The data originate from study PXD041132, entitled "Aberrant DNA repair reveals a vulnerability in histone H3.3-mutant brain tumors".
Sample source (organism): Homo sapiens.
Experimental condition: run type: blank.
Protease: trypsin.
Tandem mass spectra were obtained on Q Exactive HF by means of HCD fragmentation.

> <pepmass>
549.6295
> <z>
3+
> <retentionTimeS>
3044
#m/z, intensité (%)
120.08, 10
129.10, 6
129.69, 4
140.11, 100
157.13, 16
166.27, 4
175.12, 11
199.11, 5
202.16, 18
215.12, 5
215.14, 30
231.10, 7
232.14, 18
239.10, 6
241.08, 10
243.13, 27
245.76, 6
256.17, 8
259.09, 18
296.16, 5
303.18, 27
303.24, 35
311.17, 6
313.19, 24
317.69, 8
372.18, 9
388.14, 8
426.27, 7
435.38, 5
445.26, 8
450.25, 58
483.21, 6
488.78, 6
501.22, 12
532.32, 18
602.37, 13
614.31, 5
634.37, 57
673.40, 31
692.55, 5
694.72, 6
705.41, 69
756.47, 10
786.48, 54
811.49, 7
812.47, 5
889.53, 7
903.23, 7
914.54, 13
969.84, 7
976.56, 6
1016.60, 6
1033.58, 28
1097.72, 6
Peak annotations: [(175.12, "y1 +R"), (232.14, "y2 +G"), (303.18, "y3 +A"), (450.25, "y4 +F"), (634.37, "y5 +K[Propionyl]"), (317.69, "y5(2+)"), (705.41, "y6 +A"), (889.53, "y7 +K[Propionyl]"), (445.26, "y7(2+)"), (976.56, "y8 +S"), (488.78, "y8(2+)"), (1033.58, "y9 +G"), (243.13, "b2 +IE"), (372.18, "b3 +E"), (501.22, "b4 +E"), (614.31, "b5 +L"), (483.21, "b4-H2O"), (215.14, "a2"), (231.10, "int(EE-CO)"), (241.08, "int(EE-H2O)"), (256.17, "int(K[Propionyl]A)"), (259.09, "int(EE)"), (388.14, "int(EEE)"), (120.08, "immonium F")]
Rank 1: IEEELGSK[Propionyl]AK[Propionyl]FAGR (strong)
Theoretical neutral mass: 1645.8675 Da | Precursor error: -0.5 ppm | Share of listed intensity explained: 51% | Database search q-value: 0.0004 | From protein: Alpha-enolase (ENO1, P06733) | Protein positions: 413-426 | Neutral mass: 1645.867 Da | Order not fixed by the main ion series: I1-E2